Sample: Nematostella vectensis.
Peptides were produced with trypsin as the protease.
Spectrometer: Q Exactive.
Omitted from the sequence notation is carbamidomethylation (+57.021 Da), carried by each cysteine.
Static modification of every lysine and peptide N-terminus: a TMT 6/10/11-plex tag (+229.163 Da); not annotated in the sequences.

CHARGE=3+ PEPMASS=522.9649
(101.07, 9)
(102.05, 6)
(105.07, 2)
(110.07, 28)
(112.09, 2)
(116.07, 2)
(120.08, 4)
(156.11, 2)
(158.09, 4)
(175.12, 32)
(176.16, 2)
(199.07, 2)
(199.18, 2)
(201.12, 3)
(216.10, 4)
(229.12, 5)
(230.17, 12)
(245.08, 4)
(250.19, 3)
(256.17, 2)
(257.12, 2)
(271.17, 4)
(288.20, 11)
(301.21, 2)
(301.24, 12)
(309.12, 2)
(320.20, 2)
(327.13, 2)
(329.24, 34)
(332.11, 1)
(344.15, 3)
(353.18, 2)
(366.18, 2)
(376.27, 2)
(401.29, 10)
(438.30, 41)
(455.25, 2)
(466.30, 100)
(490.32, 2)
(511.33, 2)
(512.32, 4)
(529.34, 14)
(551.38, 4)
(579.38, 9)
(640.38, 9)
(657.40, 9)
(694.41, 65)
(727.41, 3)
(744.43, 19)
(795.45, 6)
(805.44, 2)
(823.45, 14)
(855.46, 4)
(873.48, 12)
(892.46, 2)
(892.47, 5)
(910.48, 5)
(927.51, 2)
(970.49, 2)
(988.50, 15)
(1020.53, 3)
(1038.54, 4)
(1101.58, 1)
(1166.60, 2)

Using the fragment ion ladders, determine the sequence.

Precursor at m/z 522.9649 and 3+, hence neutral mass 1565.873 Da.

y-ion series, C-terminus onward, starting at 19.018 (water plus a proton):
y1 175.12: +156.10 = R
y2 288.20: +113.08 = L/I
y3 401.29: +113.09 = L/I
y4 529.34: +128.05 = Q
y5 657.40: +128.06 = Q
y6 744.43: +87.03 = S
y7 873.48: +129.05 = E
y8 988.50: +115.02 = D
y9 1101.58: +113.08 = L/I
From: last y ion; to: whole peptide (MH+); difference: 465.30 = a gap consistent with H + V, after taking off the terminal +229.16

b series, N-terminal end first, starting from the mass of a proton (1.007):
b1 329.24: +328.23 = V with the terminal +229.16
b2 466.30: +137.06 = H
b3 579.38: +113.08 = L/I
b4 694.41: +115.03 = D
b5 823.45: +129.04 = E
b6 910.48: +87.03 = S
b7 1038.54: +128.06 = Q
b8 1166.60: +128.06 = Q
Subtract the last b ion from the whole peptide (MH+, less water): 382.27 = a gap of unknown composition

Answer: the peptide is VHLDESQQLIR, with calculated mass 1565.873 Da. Telling L from I takes more than these masses.

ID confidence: 99%
Assigned peaks: 101.07 -> Q immonium; 102.05 -> E immonium; 110.07 -> H immonium; 112.09 -> R-NH3 immonium; 158.09 -> y1-NH3; 175.12 -> y1; 201.12 -> int. LD-CO; 216.10 -> int. SQ; 229.12 -> int. LD; 230.17 -> cleaved tag; 245.08 -> int. DE; 257.12 -> int. QQ; 271.17 -> y2-NH3; 288.20 -> y2; 301.24 -> a1; 329.24 -> b1; 332.11 -> int. DES; 344.15 -> int. SQQ; 366.18 -> int. HLD; 401.29 -> y3; 438.30 -> a2; 466.30 -> b2; 511.33 -> y4-H2O; 512.32 -> y4-NH3; 529.34 -> y4; 551.38 -> a3; 579.38 -> b3; 640.38 -> y5-NH3; 657.40 -> y5; 694.41 -> b4; 727.41 -> y6-NH3; 744.43 -> y6; 795.45 -> a5; 805.44 -> b5-H2O; 823.45 -> b5; 855.46 -> y7-H2O; 873.48 -> y7; 892.47 -> b6-H2O; 910.48 -> b6; 970.49 -> y8-H2O; 988.50 -> y8; 1020.53 -> b7-H2O; 1038.54 -> b7; 1101.58 -> y9; 1166.60 -> b8